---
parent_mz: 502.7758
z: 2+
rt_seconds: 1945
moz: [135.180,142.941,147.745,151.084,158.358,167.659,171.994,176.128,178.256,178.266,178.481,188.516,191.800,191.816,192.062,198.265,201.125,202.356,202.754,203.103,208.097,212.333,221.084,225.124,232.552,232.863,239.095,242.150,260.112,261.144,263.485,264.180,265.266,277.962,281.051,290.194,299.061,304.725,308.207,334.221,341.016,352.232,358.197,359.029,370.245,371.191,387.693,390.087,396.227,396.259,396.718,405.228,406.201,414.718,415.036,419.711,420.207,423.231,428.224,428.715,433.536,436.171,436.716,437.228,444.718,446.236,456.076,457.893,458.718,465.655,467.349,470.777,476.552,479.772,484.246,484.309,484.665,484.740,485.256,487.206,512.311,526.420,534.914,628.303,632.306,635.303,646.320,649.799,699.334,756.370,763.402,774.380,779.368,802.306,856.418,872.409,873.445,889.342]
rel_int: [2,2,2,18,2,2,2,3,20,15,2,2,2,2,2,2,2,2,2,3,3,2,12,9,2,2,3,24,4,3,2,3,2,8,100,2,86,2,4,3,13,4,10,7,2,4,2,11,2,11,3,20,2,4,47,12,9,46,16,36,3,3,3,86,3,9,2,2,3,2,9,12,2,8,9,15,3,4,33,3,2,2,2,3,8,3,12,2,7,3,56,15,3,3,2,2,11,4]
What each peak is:
b7++ 437.23
y6+ 763.40
b7-NH3++ 428.72
b2+ 242.15
b7-H2O++ 428.22
b6+ 774.38
b5+ 646.32
p-CH4SO++ 470.78
b7+ 873.45
y7++ 446.24
b2-NH3+ 225.12
b3-H2O+ 352.23
y5+ 635.30
b5-H2O+ 628.30
b6-H2O+ 756.37
b7-NH3+ 856.42
b6++ 387.69
b3+ 370.25
Top hit: LQKEM[+15.9949]QVI
ID confidence: 99%
PTMs: oxidation on M5; Formula: C43H77N11O14S; Mass error: -0.2 ppm; Matched intensity: 31%; Bonds covered: 6 of 7; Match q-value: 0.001; From protein: Schlafen family member 11 (SLFN11, Q7Z7L1); Protein's organism: Homo sapiens

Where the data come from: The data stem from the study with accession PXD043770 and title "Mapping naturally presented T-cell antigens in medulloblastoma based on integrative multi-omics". Sample origin: Homo sapiens. Sample conditions: material: brain tumor tissue; clinical group: medulloblastoma; extract: HLA class I immunoprecipitation (W6/32). No enzymatic digestion preceded the measurement of these peptides. Instrument: Orbitrap Fusion Lumos, CID.